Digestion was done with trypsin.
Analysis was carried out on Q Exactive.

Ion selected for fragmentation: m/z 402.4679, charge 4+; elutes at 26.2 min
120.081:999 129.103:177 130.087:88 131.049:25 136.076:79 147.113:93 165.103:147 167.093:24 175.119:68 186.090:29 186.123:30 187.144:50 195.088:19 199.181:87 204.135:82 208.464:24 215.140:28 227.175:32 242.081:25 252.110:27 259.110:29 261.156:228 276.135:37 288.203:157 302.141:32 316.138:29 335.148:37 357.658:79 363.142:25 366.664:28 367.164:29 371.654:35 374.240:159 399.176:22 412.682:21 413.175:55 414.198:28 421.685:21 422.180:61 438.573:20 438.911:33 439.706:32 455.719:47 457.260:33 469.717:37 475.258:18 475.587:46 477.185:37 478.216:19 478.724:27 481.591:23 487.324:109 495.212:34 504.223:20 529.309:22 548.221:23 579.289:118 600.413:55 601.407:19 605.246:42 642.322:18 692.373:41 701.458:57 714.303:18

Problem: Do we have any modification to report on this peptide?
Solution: No, none.

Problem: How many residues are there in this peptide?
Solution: Peptide length = 16 residues.

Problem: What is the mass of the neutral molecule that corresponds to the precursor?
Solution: 1605.842 Da; that is (m/z − 1.00728) times 4.

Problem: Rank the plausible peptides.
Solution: FQGGHNAGHTLIIGGK (prob. 99%)

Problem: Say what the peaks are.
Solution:
mz,ion
120.081,imm. F
129.103,y1-18
130.087,y1-17
147.113,y1
167.093,internal-GH-28
186.123,y2-18
187.144,internal-TL-28
195.088,internal-GH
199.181,internal-LI-28
204.135,y2
215.140,internal-TL
227.175,internal-LI
252.110,internal-HN
259.110,b2-17
261.156,y3
276.135,b2
374.240,y4
487.324,y5
504.223,b10^2
600.413,y6
701.458,y7